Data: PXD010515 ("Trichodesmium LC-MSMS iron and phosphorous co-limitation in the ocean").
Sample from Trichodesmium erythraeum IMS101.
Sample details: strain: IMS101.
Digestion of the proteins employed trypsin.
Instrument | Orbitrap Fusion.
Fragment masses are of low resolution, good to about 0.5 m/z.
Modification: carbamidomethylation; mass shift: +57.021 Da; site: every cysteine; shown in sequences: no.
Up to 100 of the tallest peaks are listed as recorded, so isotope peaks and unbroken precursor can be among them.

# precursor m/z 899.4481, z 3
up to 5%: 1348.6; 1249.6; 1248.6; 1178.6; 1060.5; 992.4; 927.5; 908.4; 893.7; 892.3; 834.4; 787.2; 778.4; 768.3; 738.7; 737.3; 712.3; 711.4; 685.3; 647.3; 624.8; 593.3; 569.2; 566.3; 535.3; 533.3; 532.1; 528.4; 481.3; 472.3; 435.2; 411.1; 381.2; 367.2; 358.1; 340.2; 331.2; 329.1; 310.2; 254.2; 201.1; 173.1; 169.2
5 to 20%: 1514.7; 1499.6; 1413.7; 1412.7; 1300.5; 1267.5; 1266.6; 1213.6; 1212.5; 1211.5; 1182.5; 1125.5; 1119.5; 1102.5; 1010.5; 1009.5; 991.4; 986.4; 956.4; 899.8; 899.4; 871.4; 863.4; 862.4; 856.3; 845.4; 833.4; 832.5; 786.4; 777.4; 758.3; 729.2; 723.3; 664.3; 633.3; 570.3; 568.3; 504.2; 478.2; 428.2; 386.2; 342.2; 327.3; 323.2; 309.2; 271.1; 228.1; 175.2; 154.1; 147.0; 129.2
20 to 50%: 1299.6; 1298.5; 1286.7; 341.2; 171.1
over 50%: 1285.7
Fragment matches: 147.0 is y1, 504.2 is y4, 633.3 is y5, 862.4 is y7, 991.4 is y8, 1119.5 is y9, 1266.6 is y10, 1413.7 is y11, 1514.7 is y12, 228.1 is b2, 786.4 is b7, 986.4 is b9, 1182.5 is b11, 358.1 is y3-NH3, 1102.5 is y9-NH3, 1248.6 is y10-H2O, 711.4 is b6-H2O, 1412.7 is b13-H2O, 329.1 is a3, 863.4 is y7 iso1, 992.4 is y8 iso1, 1267.5 is y10 iso1
Peptide call: VQEDKEGLSPVTFFQETKEELDK 99%
Molecular formula: C119H186N28O43; Matched intensity: 19%; Bonds covered: 12 of 22; Source protein: Protein translocase subunit SecE (secE, Q119S4); Location: 9-31; Taxon: Trichodesmium erythraeum; Neutral mass: 2695.322 Da; Residues the ladder does not order: V1-Q2, E3-G7, L8-S9, P10-V11, T17-K18, E20-D22